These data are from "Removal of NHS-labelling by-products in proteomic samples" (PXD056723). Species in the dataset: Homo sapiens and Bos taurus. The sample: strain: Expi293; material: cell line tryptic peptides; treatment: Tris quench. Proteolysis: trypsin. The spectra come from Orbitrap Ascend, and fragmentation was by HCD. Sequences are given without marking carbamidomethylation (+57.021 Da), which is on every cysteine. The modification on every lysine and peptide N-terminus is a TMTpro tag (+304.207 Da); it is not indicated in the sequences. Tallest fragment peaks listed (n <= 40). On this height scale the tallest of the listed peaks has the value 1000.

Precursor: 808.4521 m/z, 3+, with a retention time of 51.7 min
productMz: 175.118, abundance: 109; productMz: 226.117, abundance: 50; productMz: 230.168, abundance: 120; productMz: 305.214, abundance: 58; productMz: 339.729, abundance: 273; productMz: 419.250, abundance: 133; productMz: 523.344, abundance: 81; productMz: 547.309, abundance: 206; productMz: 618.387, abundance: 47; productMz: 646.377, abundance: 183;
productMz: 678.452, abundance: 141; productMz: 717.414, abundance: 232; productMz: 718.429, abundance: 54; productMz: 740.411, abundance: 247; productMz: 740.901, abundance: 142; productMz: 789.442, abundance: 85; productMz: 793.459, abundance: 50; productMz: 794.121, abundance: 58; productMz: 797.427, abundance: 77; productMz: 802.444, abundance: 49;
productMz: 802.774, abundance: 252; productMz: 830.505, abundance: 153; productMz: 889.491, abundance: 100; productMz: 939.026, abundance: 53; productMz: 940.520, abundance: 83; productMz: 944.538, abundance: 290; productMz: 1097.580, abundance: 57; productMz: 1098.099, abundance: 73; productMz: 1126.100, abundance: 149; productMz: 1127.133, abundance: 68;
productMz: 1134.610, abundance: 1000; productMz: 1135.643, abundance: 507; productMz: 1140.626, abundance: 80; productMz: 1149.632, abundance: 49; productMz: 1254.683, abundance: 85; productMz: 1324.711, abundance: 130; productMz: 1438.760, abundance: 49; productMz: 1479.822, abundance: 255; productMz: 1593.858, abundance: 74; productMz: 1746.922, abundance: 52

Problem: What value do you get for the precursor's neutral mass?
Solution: (m/z − 1.00728) × 3 = 2422.334 Da.

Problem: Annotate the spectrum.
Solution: 944.538 -> b6, 339.729 -> y3²⁺, 1479.822 -> y10, 802.774 -> precursor-NH3³⁺, 740.411 -> y10²⁺, 717.414 -> b4, 547.309 -> b2, 646.377 -> b3, 830.505 -> b5, 678.452 -> y3, 419.250 -> b1, 175.118 -> y1, 889.491 -> y13²⁺, 1254.683 -> y8, 797.427 -> y11²⁺, 1593.858 -> y11, 305.214 -> intact tag, 939.026 -> y14²⁺, 226.117 -> int(PQ), 802.444 -> precursor-H2O³⁺, 618.387 -> a3

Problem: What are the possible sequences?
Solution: NQVALNPQNTVFDAKR
Confidence: very strong

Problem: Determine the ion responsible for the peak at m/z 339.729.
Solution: Peak at m/z 339.729, assigned y3²⁺: the last 3 residues (AKR), charge 2+.

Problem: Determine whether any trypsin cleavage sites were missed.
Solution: Missed after K15; count 1.

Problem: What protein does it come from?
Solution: Heat shock 70 kDa protein 1A (HSPA1A, P0DMV8, Homo sapiens), residues 57 to 72 (shared; other genes: 3).